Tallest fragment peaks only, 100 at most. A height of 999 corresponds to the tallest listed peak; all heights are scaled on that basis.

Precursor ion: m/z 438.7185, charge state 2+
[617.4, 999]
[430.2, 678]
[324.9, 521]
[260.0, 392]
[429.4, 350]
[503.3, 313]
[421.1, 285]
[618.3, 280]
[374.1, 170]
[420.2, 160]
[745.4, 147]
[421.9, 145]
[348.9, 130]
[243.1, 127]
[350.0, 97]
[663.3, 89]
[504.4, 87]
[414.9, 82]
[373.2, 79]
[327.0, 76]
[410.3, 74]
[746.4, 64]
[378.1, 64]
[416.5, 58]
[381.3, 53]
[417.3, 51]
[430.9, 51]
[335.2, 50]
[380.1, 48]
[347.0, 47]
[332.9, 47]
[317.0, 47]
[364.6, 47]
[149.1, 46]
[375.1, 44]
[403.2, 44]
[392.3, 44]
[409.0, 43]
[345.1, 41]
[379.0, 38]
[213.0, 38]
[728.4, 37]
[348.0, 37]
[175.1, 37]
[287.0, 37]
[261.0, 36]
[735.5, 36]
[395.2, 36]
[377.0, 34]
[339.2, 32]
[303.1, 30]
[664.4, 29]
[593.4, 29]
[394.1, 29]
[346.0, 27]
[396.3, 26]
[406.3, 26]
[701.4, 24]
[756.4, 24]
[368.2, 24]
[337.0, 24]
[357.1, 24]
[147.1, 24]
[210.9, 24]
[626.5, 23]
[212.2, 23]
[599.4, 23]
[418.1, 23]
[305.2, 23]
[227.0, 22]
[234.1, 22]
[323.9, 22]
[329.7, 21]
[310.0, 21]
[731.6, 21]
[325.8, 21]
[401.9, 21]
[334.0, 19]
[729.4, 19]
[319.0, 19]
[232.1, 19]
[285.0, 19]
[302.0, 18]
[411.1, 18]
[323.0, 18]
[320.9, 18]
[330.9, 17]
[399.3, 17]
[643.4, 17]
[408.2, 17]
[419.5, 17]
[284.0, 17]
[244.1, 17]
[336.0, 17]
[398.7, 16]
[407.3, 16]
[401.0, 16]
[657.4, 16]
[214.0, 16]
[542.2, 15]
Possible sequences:
* MQNPATSK [high, 99%]
Elemental formula: C35H61N11O13S
Calculated mass: 875.4171 Da
Error: +6.1 ppm
Matched intensity: 46%
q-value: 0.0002
From protein: Ferric uptake regulation protein (fur, B7SV10)
Protein positions: 1-8
Protein's organism: Acidithiobacillus caldus
Explained peaks:
- y1, 147.1
- y2, 234.1
- y3, 335.2
- y4, 406.3
- y5, 503.3
- y6, 617.4
- y7, 745.4
- b2, 260.0
- b3, 374.1
- y7-NH3, 728.4
- b2-NH3, 243.1
- b3-NH3, 357.1
- parent-H2O++, 430.2
- b3 iso1, 375.1
- y5 iso1, 504.4
- y6 iso1, 618.3
- y7-NH3 iso1, 729.4
- y7 iso1, 746.4

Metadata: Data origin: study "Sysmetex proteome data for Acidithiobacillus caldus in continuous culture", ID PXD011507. Biological source: Acidithiobacillus caldus. Experimental condition: strain: DSM 8584; genome: GCF_000175575.2; setting: axenic continuous culture, 38 °C; medium: Mackintosh basal salt medium with 5 mM potassium tetrathionate, pH 2.0. Protein cleavage by trypsin. MS instrument: LTQ Orbitrap Elite | fragmentation: CID. Fragment m/z values are accurate only to about 0.5.